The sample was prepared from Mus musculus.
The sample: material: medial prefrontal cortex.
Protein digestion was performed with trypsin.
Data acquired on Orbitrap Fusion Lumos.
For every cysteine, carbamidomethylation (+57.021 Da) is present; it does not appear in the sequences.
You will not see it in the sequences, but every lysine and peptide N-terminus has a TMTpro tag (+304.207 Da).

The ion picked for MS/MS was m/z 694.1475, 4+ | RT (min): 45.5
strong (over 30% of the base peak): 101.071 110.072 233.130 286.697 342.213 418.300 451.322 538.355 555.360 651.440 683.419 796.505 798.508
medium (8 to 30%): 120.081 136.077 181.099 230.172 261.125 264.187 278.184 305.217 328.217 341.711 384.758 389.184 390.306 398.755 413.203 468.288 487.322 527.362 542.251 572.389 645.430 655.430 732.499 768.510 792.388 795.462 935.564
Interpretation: LHQLPYQPTVDELHFLSK, probability 99%
Mods: only the fixed ones; Molecular formula: C117[13C]14H203N27[15N]4O34; Precursor mass error: +5.4 ppm; Explained intensity: 82%; Backbone bonds with an ion: 9 of 17; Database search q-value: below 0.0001; Protein match: Microtubule-associated serine/threonine-protein kinase 1 (Mast1, Q9R1L5); Organism: Mus musculus; Precursor neutral mass: 2772.561 Da
Peak labels:
  101.071 Imm-Q
  110.072 Imm-H
  120.081 Imm-F
  136.077 Imm-Y
  233.130 internal PY-28
  261.125 internal PY
  278.184 b2(2+)
  305.217 tag ion
  342.213 b3(2+)
  389.184 internal PYQ
  390.306 a1
  398.755 b4(2+)
  413.203 internal PTVD
  418.300 b1
  451.322 y1
  468.288 y5(2+)
  527.362 a2
  538.355 y2
  542.251 internal PTVDE
  555.360 b2
  651.440 y3
  655.430 a3
  683.419 b3
  768.510 a4
  796.505 b4
  798.508 y4
  935.564 y5